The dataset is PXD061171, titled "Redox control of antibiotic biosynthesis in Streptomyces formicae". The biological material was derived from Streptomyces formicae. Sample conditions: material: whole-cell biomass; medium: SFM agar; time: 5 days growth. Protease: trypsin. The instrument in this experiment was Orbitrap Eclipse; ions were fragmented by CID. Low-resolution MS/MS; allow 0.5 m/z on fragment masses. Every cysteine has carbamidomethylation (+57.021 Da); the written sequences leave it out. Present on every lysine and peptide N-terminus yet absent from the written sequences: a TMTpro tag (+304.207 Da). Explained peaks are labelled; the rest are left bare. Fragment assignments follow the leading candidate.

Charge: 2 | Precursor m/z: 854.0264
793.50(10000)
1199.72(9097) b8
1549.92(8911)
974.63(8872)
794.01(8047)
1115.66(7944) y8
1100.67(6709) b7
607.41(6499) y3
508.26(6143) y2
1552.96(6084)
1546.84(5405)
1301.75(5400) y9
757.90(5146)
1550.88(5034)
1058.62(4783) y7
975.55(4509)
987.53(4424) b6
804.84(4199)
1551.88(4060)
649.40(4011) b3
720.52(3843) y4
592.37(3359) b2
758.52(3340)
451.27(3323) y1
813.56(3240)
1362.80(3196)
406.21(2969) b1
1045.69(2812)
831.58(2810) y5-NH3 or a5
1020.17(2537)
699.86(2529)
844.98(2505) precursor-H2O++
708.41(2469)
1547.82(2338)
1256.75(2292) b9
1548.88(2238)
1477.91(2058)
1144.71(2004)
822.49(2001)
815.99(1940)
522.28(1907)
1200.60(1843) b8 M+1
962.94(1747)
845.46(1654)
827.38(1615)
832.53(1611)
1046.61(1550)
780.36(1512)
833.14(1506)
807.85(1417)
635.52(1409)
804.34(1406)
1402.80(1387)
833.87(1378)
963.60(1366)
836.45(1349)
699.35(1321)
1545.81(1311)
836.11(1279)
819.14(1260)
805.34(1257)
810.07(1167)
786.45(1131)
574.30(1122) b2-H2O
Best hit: TWGPLQIVGK
Posterior probability: 99%
Chemical formula: C68[13C]14H133N15[15N]4O19
Calculated mass: 1706.0376 Da
Error: +0.4 ppm
Share of listed intensity explained: 37%
Bonds covered: 7 of 9
Protein's organism: Streptomyces formicae
Observed mass: 1706.038 Da
Order not shown by the fragments: P4-Q6